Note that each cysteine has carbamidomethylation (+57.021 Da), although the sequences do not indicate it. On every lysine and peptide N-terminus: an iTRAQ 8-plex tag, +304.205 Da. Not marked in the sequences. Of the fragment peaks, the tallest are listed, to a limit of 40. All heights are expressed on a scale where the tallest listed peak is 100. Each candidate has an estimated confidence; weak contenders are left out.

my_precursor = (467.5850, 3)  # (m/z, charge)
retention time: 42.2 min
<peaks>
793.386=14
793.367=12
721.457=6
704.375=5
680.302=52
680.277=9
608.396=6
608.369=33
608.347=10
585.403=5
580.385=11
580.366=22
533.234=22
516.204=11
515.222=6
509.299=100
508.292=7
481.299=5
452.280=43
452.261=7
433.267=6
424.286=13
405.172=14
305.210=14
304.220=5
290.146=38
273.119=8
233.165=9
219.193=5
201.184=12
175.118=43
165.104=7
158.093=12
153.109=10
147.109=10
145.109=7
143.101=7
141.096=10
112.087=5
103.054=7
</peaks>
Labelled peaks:
m/z 175.118: y1
m/z 290.146: y2
m/z 405.172: y3
m/z 533.234: y4
m/z 680.302: y5
m/z 793.386: y6
m/z 452.280: b1
m/z 509.299: b2
m/z 608.369: b3
m/z 721.457: b4
m/z 158.093: y1-17
m/z 273.119: y2-17
m/z 515.222: y4-18
m/z 516.204: y4-17
m/z 424.286: a1
m/z 481.299: a2
m/z 580.385: a3
m/z 112.087: imm R-17
m/z 305.210: intact tag
Peptide: FGVLFQDDR - 0.99
Modified residues: only the fixed ones
Theoretical neutral mass: 1399.7403 Da
Precursor error: -5.1 ppm
Cleavages seen: 8 of 8
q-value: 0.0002
Order taken from the database: none

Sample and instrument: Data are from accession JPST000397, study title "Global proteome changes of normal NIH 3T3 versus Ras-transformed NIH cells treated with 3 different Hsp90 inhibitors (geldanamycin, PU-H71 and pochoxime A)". Sample source (organism): Mus musculus. Experimental condition: material: cultured fibroblast cells; time: 24 h treatment; medium: DMEM with 10% fetal bovine serum; mixed in run: normal NIH-3T3 and Ras-transformed NIH-3T3 cells treated with vehicle (DMSO), geldanamycin, PU-H71 or pochoxime A. Proteins were cut into peptides with trypsin. The experiment used TripleTOF 5600 as its mass spectrometer.